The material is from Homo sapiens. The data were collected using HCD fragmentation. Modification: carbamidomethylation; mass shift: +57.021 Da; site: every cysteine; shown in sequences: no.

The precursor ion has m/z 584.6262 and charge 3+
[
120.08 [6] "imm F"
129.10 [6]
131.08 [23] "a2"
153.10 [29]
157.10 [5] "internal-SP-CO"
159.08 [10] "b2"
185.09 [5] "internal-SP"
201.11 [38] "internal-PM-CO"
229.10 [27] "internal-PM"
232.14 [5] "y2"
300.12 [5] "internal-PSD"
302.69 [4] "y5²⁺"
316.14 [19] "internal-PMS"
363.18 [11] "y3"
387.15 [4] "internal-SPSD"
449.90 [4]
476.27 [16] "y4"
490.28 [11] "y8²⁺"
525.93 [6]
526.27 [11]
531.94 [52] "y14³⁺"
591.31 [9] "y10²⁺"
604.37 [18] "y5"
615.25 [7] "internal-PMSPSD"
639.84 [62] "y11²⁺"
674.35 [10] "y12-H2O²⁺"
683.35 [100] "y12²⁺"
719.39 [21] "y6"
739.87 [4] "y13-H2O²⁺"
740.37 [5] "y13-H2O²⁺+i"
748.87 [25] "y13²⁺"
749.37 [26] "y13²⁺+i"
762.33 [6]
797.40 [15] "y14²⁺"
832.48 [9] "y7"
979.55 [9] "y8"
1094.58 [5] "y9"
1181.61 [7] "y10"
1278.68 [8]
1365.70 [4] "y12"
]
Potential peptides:
1. SAPMSPSDFLDKLMGR | probable
Elemental formula: C75H122N20O24S2
Calculated monoisotopic mass: 1750.8382 Da
Matched intensity: 89%
Backbone bonds with an ion: 13 of 15